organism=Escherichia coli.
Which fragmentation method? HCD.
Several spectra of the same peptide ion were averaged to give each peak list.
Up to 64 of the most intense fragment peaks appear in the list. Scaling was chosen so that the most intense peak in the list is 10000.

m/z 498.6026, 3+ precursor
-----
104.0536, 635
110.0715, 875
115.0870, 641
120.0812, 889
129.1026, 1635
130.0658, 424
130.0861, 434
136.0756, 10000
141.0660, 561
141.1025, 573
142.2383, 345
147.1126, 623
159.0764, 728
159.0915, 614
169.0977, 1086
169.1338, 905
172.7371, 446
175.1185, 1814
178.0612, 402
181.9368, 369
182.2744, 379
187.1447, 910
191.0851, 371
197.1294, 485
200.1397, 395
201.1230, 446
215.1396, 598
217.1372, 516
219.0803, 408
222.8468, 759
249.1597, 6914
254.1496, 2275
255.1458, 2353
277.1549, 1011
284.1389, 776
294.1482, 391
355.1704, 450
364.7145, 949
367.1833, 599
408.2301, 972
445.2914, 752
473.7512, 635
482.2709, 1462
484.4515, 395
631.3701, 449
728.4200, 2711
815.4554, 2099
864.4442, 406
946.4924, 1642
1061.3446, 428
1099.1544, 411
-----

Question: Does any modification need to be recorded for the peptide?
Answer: No, there is none to report.

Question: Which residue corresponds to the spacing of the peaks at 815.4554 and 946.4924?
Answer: Delta = 131.0370; match: methionine (M) (residue mass 131.0405).

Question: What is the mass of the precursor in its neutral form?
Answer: Using (m/z − 1.00728) × 3, the mass is 1492.786 Da.

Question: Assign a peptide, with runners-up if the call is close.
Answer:
  YLGTIMSPWAAKR [99%]

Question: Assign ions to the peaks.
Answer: 136.0756 (Y immonium), 249.1597 (a2), 728.4200 (y6), 815.4554 (y7), 175.1185 (y1), 946.4924 (y8), 277.1549 (b2), 408.2301 (y7(2+)), 364.7145 (y6(2+)), 187.1447 (internal TI-28), 284.1389 (internal PW), 445.2914 (y4), 159.0764 (internal GT), 473.7512 (y8(2+)), 104.0536 (M immonium), 159.0915 (W immonium), 215.1396 (internal TI), 141.0660 (internal GT-18), 197.1294 (internal TI-18), 631.3701 (y5), 219.0803 (internal MS), 200.1397 (internal AK), 191.0851 (internal MS-28)

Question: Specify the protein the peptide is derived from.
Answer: Serine/threonine kinase YeaG (yeaG, P0ACY3), residues 171 to 183.